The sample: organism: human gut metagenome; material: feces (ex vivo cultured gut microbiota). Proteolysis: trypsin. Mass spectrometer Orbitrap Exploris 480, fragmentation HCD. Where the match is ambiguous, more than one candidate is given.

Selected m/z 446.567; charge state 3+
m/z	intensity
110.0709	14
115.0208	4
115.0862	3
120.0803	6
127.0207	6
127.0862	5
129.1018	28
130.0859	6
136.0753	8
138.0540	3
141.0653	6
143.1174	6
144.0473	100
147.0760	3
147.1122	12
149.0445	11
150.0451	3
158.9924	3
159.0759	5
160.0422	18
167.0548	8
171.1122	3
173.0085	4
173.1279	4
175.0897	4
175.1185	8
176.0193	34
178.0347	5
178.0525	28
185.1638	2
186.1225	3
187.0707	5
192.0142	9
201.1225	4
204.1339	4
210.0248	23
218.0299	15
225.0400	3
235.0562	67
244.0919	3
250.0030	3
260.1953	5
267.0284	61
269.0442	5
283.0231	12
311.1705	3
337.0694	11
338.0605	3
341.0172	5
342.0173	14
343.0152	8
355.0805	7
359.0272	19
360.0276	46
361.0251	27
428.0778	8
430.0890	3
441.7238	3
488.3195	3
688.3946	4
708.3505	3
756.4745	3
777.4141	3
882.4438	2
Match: ADGLVDANAHKVQ - 90%
Formula: C56H92N18O20 | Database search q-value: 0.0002 | Order taken from the database: A1-D2, L4-V5, D6-V12
Assigned peaks: 110.0709 immonium H | 159.0759 a2 | 187.0707 b2 | 147.0760 y1 | 244.0919 b3 | 441.7238 y8^2+ | 882.4438 y8